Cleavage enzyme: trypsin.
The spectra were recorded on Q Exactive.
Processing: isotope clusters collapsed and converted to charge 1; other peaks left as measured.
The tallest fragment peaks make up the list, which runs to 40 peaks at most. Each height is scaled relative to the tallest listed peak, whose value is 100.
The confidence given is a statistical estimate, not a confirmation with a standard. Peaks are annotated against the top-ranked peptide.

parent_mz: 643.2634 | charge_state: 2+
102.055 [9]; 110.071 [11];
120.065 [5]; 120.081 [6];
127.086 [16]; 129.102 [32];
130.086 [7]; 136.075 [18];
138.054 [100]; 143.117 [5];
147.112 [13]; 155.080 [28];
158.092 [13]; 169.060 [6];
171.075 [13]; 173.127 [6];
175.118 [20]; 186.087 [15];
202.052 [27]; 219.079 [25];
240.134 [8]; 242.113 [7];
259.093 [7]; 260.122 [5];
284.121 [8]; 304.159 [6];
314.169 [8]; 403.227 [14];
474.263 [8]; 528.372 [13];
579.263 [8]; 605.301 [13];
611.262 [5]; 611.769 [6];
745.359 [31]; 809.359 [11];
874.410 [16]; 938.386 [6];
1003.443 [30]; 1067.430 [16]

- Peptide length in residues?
  The peptide is 11 residues long.

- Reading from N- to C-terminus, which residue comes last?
  That is arginine (R).

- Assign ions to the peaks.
  y7-CH4SO (745.36) | y9-CH4SO (1003.44) | b2-CH4SO (155.08) | b2 (219.08) | y1 (175.12) | y9 (1067.43) | y3 (403.23) | y1-NH3 (158.09) | y5 (605.30) | y7 (809.36) | imm E (102.06) | y4 (474.26) | b3-CH4SO (284.12) | y8 (938.39) | y2 (304.16) | parent-CH4SO²⁺ iso1 (611.77) | parent-CH4SO²⁺ (611.26)

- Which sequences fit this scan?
  1. AM[Oxidation]EEGM[Oxidation]MAVER (95%)

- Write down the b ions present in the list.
  b2.